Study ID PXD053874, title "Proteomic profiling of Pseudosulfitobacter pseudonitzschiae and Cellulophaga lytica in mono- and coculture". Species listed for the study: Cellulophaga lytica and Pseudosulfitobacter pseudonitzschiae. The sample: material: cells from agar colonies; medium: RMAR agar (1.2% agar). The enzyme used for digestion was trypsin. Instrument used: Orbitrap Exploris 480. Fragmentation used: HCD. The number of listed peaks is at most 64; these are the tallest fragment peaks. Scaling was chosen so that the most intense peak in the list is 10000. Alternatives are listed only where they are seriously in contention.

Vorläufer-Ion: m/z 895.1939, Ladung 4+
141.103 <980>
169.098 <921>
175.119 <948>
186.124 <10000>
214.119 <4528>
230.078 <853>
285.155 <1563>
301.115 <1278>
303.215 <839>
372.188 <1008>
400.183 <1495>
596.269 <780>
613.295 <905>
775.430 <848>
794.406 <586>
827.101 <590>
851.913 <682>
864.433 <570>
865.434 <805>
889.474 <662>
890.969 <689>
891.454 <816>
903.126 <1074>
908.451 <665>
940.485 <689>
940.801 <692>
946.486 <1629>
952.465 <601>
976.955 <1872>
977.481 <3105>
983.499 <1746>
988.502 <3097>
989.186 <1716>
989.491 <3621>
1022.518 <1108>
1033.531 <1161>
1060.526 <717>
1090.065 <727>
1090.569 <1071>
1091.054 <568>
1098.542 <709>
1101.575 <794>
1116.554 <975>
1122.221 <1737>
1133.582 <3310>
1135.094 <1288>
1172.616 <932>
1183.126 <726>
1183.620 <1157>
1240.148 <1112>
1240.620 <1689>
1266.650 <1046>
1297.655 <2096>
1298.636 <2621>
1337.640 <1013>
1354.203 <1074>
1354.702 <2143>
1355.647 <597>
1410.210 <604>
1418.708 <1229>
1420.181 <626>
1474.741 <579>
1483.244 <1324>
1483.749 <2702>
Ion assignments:
175.12	y(1)
303.22	y(2)
775.43	y(6)
1337.64	y(11)
794.41	y(13)^2+
851.91	y(14)^2+
908.45	y(15)^2+
1033.53	y(17)^2+
1090.07	y(18)^2+
1133.58	y(19)^2+
1183.13	y(20)^2+
1240.15	y(21)^2+
827.10	y(21)^3+
1297.66	y(22)^2+
865.43	y(22)^3+
1354.20	y(23)^2+
903.13	y(23)^3+
1418.71	y(24)^2+
1483.24	y(25)^2+
1098.54	y(28)^3+
1122.22	y(29)^3+
214.12	b(2)
285.16	b(3)
400.18	b(4)
613.30	b(6)
1410.21	y(24)-NH3^2+
1474.74	y(25)-NH3^2+
596.27	b(6)-NH3
186.12	a(2)
372.19	a(4)
230.08	DN internal
301.12	ADN internal
1090.57	y(18)^2+ isotope
1183.62	y(20)^2+ isotope
1354.70	y(23)^2+ isotope
1483.75	y(25)^2+ isotope
Best hit: NVADNVEELDNVSLIHLDHLSQMTDETLEKR
Probability correct: 0.99
Modified residues: none | Elemental formula: C150H245N43O56S | Theoretical neutral mass: 3576.7366 Da | Intensity explained: 60% | Backbone bonds with an ion: 19 of 30 | Protein match: Glutamyl-tRNA reductase (hemA, F0R9N9) | Location: 283-313